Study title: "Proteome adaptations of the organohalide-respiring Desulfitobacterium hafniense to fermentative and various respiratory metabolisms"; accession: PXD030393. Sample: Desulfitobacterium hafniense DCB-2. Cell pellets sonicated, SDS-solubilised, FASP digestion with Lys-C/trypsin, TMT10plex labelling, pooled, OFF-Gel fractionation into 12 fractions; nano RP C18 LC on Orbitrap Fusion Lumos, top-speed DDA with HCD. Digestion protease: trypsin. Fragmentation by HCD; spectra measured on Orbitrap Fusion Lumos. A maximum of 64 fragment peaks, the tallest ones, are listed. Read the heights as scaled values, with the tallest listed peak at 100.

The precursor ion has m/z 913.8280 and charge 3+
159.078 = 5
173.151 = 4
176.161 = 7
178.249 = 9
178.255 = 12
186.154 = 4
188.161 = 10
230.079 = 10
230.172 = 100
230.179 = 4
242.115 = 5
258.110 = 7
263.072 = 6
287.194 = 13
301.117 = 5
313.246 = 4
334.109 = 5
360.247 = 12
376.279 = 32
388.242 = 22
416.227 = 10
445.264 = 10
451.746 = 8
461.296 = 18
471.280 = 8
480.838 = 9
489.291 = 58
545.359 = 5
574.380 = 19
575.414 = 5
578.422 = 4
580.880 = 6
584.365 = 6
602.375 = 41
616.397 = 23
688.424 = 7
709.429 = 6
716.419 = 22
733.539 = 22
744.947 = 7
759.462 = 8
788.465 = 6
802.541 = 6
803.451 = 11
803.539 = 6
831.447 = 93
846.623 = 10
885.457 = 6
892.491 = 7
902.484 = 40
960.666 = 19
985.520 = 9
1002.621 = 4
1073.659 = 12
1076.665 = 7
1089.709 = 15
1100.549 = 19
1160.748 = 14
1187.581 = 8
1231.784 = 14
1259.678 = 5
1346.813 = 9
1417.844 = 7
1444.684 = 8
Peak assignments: y1 +K[TMT6plex] = 376.279, y2 +K[TMT6plex] = 733.539, y3 +L = 846.623, y4 +N = 960.666, y4²⁺ = 480.838, y5 +E = 1089.709, y5²⁺ = 545.359, y6 +A = 1160.748, y6²⁺ = 580.880, y7 +A = 1231.784, y7²⁺ = 616.397, y8 +D = 1346.813, y9 +A = 1417.844, y9²⁺ = 709.429, y10²⁺ +A = 744.947, y11²⁺ +S = 788.465, b1 +[TMT6plex]-G = 287.194, b2 +T = 388.242, b3 +T = 489.291, b4 +I = 602.375, b5 +N = 716.419, b6 +D = 831.447, b7 +A = 902.484, b3-H2O = 471.280, b4-H2O = 584.365, b7-NH3 = 885.457, b8-CH4SO = 985.520, b9-CH4SO = 1100.549, b10-CH4SO = 1187.581, b13-CH4SO = 1444.684, a2 = 360.247, a3 = 461.296, a4 = 574.380, a5 = 688.424, a6 = 803.451, parent-CH4SO³⁺ = 892.491, internal SA = 159.078, internal ND = 230.079, internal AAD = 258.110, internal M[Oxidation]D = 263.072, internal NDA = 301.117, internal DAM[Oxidation] = 334.109, intact tag = 230.172
Top hit: [TMT6plex]-GTTINDAM[Oxidation]DSAADAAENLK[TMT6plex]K[TMT6plex] (prob. 0.99)
Modifications: a TMT 6/10/11-plex tag on the N-terminus, oxidation on M8, a TMT 6/10/11-plex tag on K19 and a TMT 6/10/11-plex tag on K20; Mass error: +9.4 ppm; Explained intensity: 84%; Protein match: Ubiquitin-associated-domain-containing protein (Dhaf_2232, B8FSQ4); Organism: Desulfitobacterium hafniense; Stretches of unproven order: M8-D9